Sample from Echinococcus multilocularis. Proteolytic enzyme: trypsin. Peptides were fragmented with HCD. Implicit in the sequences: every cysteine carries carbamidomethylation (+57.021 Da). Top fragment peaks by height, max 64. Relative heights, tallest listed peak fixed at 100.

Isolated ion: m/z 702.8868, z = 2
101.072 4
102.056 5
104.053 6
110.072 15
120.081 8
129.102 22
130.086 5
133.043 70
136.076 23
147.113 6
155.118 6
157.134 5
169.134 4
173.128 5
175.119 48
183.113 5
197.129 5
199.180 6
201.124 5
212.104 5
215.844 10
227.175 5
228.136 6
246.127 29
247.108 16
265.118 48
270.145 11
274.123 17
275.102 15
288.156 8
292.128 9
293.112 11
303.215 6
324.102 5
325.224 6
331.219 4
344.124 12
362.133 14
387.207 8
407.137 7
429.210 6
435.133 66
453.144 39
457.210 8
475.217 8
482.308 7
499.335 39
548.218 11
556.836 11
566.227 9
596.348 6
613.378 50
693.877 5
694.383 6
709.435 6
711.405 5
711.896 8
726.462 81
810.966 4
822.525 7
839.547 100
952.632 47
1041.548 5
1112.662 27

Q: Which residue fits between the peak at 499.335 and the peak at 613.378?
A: The difference is 114.043, which corresponds to asparagine (N), residue mass 114.043.

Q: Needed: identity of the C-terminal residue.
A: R (arginine).

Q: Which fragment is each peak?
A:
mz,ion
175.119,y1
303.215,y2
499.335,y4
613.378,y5
726.462,y6
839.547,y7
952.632,y8
1112.662,y9
556.836,y9^2+
293.112,b2
453.144,b3
566.227,b4
482.308,y4-NH3
596.348,y5-NH3
709.435,y6-NH3
822.525,y7-NH3
275.102,b2-H2O
435.133,b3-H2O
548.218,b4-H2O
102.056,a1
265.118,a2
693.877,precursor-H2O^2+
169.134,int(PV-CO)
197.129,int(PV)
199.180,int(II-CO)
212.104,int(NP)
227.175,int(II)
228.136,int(LN)
246.127,int(CI-CO)
274.123,int(CI)
324.102,int(YC)
325.224,int(PVK)
387.207,int(CII)
133.043,C(cam) immonium
136.076,Y immonium
694.383,precursor-H2O^2+ 13C

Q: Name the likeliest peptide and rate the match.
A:
* EYCIILNPVKR: secure, 99%

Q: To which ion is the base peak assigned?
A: You are looking at y7 at m/z 839.547, which corresponds to the last 7 residues (ILNPVKR), charge 1+.